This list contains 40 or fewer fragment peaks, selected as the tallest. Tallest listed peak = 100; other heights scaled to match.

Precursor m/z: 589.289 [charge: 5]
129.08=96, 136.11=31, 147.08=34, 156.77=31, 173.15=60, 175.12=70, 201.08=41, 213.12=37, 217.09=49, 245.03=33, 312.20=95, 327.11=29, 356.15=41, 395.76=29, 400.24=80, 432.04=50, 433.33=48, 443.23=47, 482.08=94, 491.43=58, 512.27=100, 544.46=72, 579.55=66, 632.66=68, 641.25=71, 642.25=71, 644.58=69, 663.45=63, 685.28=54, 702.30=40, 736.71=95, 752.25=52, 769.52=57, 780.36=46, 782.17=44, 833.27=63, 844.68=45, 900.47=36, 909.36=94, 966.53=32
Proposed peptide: LIREEYGRLHGFSEENDQQESLHR, probability 99%
PTMs: none; Molecular formula: C125H192N40O43; Cleavages seen: 5 of 23; Neutral mass: 2941.409 Da; Residues whose order the peaks leave open: L1-S13, N16-L22
Peaks accounted for: 175.12 y(1), 312.20 y(2), 780.36 b(13)++, 844.68 b(14)++, 909.36 b(15)++, 491.43 y(12)+++ or b(12)+++, 512.27 y(4) or b(4), 641.25 y(5) or b(5), 736.71 b(12)++ or y(12)++, 136.11 immonium Y

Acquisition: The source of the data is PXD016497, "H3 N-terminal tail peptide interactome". The material is from Xenopus laevis. Recorded for this sample: material: egg extract; extract: biotinylated H3.3 N-terminal tail peptide pull-down, streptavidin beads. Enzymatic digestion was performed using trypsin. Acquired on Orbitrap Fusion with HCD. Low-resolution MS/MS; allow 0.5 m/z on fragment masses.